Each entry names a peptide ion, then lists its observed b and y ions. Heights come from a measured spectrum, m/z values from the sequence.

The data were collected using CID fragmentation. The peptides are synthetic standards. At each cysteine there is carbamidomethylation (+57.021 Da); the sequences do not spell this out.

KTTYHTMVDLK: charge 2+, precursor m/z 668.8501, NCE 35
260.197 48 y2
331.198 4 b3
353.694 5 y6++
366.687 2 b6++
375.224 9 y3
422.223 4 y7++
432.208 4 b7++
474.292 4 y4
481.742 2 b8++
494.261 16 b4
503.755 7 y8++
539.255 18 b9++
554.279 18 y9++
595.797 34 b10++
604.803 48 y10++
605.333 45 y5
631.320 12 b5
706.380 12 y6
732.367 2 b6
843.439 16 y7
863.408 5 b7
962.476 9 b8
1006.503 11 y8
1077.503 100 b9
1107.550 12 y9
1190.587 27 b10
1208.598 20 y10

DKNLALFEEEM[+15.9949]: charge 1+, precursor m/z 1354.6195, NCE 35
471.256 2 b4
542.293 7 b5
553.181 2 y4
655.377 24 b6
700.249 9 y5
802.446 40 b7
813.333 17 y6
884.371 9 y7
931.488 37 b8
997.455 7 y8
1060.531 53 b9
1111.498 8 y9
1189.573 100 b10
1239.593 41 y10

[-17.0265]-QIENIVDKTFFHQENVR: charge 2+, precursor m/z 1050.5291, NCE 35
354.166 5 b3
388.230 11 y3
468.209 25 b4
517.273 11 y4
538.767 2 y8++
581.293 73 b5
589.291 5 y9++
645.331 32 y5
653.339 62 y10++
680.361 11 b6
710.852 12 y11++
760.386 16 y12++
782.390 69 y6
792.396 1 b13++
795.388 1 b7
816.928 7 y13++
856.918 2 b14++
873.950 30 y14++
913.939 1 b15++
923.483 1 b8
929.459 68 y7
938.471 4 y15++
963.473 5 b16++
995.013 1 y16++
1024.531 16 b9
1076.527 75 y8
1171.599 4 b10
1177.575 100 y9
1305.670 66 y10
1318.668 2 b11
1420.697 65 y11
1455.727 20 b12
1519.765 33 y12
1583.785 7 b13
1632.849 1 y13
1712.828 8 b14
1826.871 2 b15
1925.939 7 b16

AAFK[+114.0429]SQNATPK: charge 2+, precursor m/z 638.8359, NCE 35
244.166 62 y2
265.650 2 y5++
290.150 2 b3
345.213 25 y3
374.193 1 b6++
416.250 8 y4
466.733 3 b8++
494.265 16 y8++
517.257 2 b9++
530.293 13 y5
532.288 29 b4
565.783 5 b10++
567.799 99 y9++
603.317 6 y10++
619.320 10 b5
658.352 9 y6
745.384 45 y7
747.378 7 b6
861.421 5 b7
932.458 23 b8
987.522 6 y8
1033.506 100 b9
1130.559 1 b10
1134.590 3 y9

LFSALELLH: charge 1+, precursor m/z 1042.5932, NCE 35
382.245 6 y3
419.229 4 b4
511.287 7 y4
532.313 6 b5
624.372 3 y5
661.356 39 b6
695.409 7 y6
774.440 100 b7
782.441 12 y7
887.524 72 b8
929.509 3 y8

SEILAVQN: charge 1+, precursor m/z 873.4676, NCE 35
261.119 5 y2
330.166 4 b3
360.188 7 y3
431.225 8 y4
443.250 2 b4
514.287 31 b5
544.309 7 y5
613.356 100 b6
657.393 7 y6
741.414 38 b7

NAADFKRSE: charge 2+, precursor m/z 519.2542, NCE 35
186.087 17 b2
235.092 3 y2
257.124 10 b3
333.682 25 y5++
372.151 14 b4
391.194 39 y3
402.212 12 b7++
426.714 100 y7++
445.728 23 b8++
462.233 55 y8++
647.315 5 b6
666.357 55 y5
781.384 58 y6
803.416 2 b7
852.421 45 y7
890.448 2 b8
923.458 1 y8

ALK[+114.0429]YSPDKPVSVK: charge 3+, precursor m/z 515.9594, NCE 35
185.128 2 b2
329.218 4 y6++
427.266 13 b3
435.258 7 y8++
478.774 37 y9++
529.334 6 y5
560.306 40 y10++
590.330 2 b4
657.429 2 y6
677.362 2 b5
681.375 100 y11++
700.383 1 b12++
737.917 2 y12++
869.509 2 y8
889.441 1 b7
956.541 1 y9

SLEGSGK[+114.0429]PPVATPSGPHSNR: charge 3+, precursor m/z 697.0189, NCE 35
201.123 1 b2
330.166 5 b3
334.167 1 y6++
376.194 2 y3
387.187 2 b4
426.210 19 y8++
474.219 6 b5
476.733 3 y9++
484.246 1 b9++
512.252 4 y10++
513.253 2 y4
531.241 2 b6
533.780 2 b10++
561.786 4 y11++
569.299 3 b11++
610.306 11 y5
619.822 3 b12++
658.839 100 y13++
667.327 5 y6
668.349 12 b13++
740.376 1 b15++
754.359 3 y7
773.379 19 b7
779.908 3 y14++
788.902 1 b16++
808.419 15 y15++
851.412 24 y8
851.935 13 y16++
857.431 3 b17++
870.432 2 b8
880.445 26 y17++
900.947 4 b18++
944.967 16 y18++
952.460 3 y9
957.969 1 b19++
967.484 2 b9
1023.497 3 y10
1066.553 2 b10
1137.590 1 b11
1219.618 4 y12
1238.638 3 b12
1316.671 2 y13

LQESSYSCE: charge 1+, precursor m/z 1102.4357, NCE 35
308.091 4 y2
371.193 8 b3
395.123 41 y3
458.225 12 b4
545.257 10 b5
558.186 45 y4
645.218 55 y5
708.320 82 b6
732.250 73 y6
795.352 43 b7
861.293 100 y7
955.383 67 b8
989.352 11 y8

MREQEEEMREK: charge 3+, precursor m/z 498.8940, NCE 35
147.113 3 y1
273.129 3 b4++
282.152 18 y4++
288.149 7 b2
337.650 21 b5++
346.673 14 y5++
402.171 32 b6++
411.195 20 y6++
417.191 12 b3
432.257 11 y3
466.693 5 b7++
475.716 5 y7++
539.745 2 y8++
545.250 28 b4
563.297 31 y4
604.267 3 y9++
610.263 13 b9++
674.293 100 b5
682.317 6 y10++
692.340 37 y5
803.335 27 b6
821.382 13 y6
932.378 13 b7
950.425 2 y7

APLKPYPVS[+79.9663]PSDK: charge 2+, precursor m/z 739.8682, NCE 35
262.140 4 y2
282.181 35 b3
349.172 7 y3
384.226 3 b7++
405.176 2 y7++
410.276 55 b4
433.760 2 b8++
446.225 52 y4
486.707 4 y8++
507.329 5 b5
517.260 10 b9++
535.234 7 y9++
565.786 3 b10++
599.281 48 y10++
609.302 4 b11++
613.223 11 y5
655.823 41 y11++
666.815 11 b12++
670.392 54 b6
704.350 19 y12++
712.291 15 y6
767.445 3 b7
809.344 29 y7
866.513 22 b8
972.407 30 y8
1033.512 4 b9
1069.460 100 y9
1130.565 1 b10
1197.555 10 y10
1217.597 1 b11
1310.639 1 y11
1332.624 14 b12